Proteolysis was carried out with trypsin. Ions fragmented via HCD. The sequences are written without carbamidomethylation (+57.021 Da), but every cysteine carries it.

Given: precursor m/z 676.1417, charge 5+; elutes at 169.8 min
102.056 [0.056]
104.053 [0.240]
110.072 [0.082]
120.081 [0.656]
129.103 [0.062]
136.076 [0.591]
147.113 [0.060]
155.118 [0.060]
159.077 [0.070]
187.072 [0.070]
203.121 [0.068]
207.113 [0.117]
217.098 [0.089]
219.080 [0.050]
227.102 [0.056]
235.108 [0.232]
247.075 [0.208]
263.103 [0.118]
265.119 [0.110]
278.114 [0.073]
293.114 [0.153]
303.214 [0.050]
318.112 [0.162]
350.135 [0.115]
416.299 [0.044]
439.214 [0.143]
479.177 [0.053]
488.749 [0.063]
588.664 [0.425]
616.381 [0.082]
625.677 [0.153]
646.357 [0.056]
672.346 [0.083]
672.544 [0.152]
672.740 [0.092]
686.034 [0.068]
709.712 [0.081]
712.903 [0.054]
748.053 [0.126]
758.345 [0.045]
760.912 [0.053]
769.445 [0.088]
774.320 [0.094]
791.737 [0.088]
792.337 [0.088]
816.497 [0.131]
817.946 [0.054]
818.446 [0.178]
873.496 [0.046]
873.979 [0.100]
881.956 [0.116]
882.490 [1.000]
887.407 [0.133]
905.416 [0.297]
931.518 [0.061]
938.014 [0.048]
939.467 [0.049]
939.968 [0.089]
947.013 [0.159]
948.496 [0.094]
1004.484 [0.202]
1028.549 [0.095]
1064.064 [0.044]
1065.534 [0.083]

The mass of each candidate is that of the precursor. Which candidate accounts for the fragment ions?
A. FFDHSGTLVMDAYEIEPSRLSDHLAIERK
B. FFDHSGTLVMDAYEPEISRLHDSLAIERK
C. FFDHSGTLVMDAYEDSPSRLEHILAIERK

The answer is B. Ion types: b and y; matched: 16 for A, 19 for B and 15 for C.

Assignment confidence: very strong
Peak assignments:
m/z 102.056: imm. E
m/z 104.053: imm. M
m/z 110.072: imm. H
m/z 120.081: imm. F
m/z 129.103: y1-H2O+
m/z 136.076: imm. Y
m/z 147.113: y1+
m/z 159.077: internal GT
m/z 187.072: internal DA
m/z 207.113: internal AY-CO
m/z 219.080: internal MD-CO
m/z 227.102: internal EP
m/z 235.108: internal AY
m/z 247.075: internal MD
m/z 263.103: internal FD
m/z 265.119: internal YE-CO
m/z 293.114: internal YE
m/z 303.214: y2+
m/z 318.112: internal MDA
m/z 350.135: internal DAY
m/z 479.177: internal DAYE
m/z 588.664: y15+++
m/z 616.381: y5+
m/z 672.740: precursor-NH3^5
m/z 686.034: y17+++
m/z 709.712: y18+++
m/z 712.903: y12++
m/z 748.053: y19+++
m/z 769.445: y13++
m/z 774.320: b7-H2O+
m/z 791.737: y20+++
m/z 792.337: b7+
m/z 816.497: y7+
m/z 873.496: y15-H2O++
m/z 873.979: y15-NH3++
m/z 882.490: y15++
m/z 887.407: b8-H2O+
m/z 905.416: b8+
m/z 931.518: y8+
m/z 938.014: y16-H2O++
m/z 947.013: y16++
m/z 1004.484: b9+
m/z 1028.549: y17++
m/z 1064.064: y18++